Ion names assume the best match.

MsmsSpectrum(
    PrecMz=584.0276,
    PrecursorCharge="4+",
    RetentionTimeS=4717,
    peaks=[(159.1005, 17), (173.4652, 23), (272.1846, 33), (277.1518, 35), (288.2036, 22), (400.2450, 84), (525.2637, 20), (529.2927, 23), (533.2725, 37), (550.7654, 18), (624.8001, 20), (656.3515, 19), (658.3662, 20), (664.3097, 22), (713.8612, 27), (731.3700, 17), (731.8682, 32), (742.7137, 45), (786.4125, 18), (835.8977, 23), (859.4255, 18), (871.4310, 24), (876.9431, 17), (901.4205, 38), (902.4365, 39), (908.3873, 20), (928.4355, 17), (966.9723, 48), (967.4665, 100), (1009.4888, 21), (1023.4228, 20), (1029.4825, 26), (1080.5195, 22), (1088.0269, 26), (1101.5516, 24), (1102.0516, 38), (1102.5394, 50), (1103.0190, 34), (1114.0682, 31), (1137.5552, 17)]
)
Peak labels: 533.27 [z(5)], 664.31 [z(6)], 908.39 [z(8)], 1023.42 [z(9)], 1029.48 [z(17)++], 277.15 [c(3)], 658.37 [c(6)], 656.35 [c(11)++], 713.86 [c(12)++], 835.90 [c(14)++], 901.42 [c(15)++]
Possible identities:
1. ASTRPQHQIQFDEDMDSSLK | 90%
Theoretical neutral mass: 2332.0754 Da; Mass error: +2.5 ppm; Matched intensity: 24%; Backbone bonds with an ion: 6 of 19; Order taken from the database: A1-T3, R4-Q6, H7-F11, E13-D14, D16-K20

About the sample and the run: This one is from Mus musculus. Sample details: run type: fraction series; strain: C57BL/6; material: cerebellum; extract: synaptosome fraction; treatment: DSSO cross-linking; fraction: SCX fraction 19. Digestion enzyme: trypsin. Measured on LTQ Orbitrap Elite (ETD).